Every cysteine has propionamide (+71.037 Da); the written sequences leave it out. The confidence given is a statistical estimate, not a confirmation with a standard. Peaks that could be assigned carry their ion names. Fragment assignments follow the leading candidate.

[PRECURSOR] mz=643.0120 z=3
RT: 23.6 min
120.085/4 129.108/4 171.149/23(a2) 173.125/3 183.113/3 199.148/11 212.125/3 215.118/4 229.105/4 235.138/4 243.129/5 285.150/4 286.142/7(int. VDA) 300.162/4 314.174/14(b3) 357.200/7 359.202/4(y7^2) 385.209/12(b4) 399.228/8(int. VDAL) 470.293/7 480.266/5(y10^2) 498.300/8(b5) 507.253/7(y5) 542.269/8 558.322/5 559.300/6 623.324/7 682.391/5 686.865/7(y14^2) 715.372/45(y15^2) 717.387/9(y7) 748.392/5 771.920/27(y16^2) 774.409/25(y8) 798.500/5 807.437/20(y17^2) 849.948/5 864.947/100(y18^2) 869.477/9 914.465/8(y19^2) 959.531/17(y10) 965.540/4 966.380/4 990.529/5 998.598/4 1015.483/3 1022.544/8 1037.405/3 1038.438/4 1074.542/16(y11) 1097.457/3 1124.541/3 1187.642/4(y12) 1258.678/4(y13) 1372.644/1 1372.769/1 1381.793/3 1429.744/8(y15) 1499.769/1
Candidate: VVDALGNAIDGKGPLGSSTR
ID confidence: 99%
Other possibilities: none
Theoretical neutral mass: 1926.0171 Da
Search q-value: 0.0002

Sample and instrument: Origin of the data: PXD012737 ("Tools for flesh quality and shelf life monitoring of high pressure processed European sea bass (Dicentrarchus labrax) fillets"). The sample comes from Dicentrarchus labrax. Conditions of this sample: run type: pooled QC. The enzyme used for digestion was trypsin. Mass spectrometer: TripleTOF 5600.